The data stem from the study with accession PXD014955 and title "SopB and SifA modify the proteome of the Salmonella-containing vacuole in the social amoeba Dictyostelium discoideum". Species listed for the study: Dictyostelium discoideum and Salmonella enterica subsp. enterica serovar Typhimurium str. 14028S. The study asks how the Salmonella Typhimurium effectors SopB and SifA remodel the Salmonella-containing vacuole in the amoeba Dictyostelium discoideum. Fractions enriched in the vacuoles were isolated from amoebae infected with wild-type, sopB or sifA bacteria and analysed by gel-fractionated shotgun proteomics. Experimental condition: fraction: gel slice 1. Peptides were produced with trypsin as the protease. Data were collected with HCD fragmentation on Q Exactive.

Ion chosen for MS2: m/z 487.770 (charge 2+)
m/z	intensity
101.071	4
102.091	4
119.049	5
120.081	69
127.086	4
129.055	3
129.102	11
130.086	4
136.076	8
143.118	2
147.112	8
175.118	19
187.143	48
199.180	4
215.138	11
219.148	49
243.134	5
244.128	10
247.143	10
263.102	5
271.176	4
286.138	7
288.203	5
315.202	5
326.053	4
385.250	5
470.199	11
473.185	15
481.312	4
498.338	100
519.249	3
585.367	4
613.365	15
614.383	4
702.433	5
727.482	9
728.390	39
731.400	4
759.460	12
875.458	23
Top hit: VFDDPIIR, probability 50% or VFDDPLIR, probability 50%
Observed mass: 973.525 Da
Labelled peaks (first sequence): {"498.338": "y4", "120.081": "Imm-F", "219.148": "a2", "728.390": "y6", "875.458": "y7", "175.118": "y1", "613.365": "y5", "247.143": "b2", "263.102": "internal FD", "288.203": "y2", "271.176": "y2-NH3", "481.312": "y4-NH3"}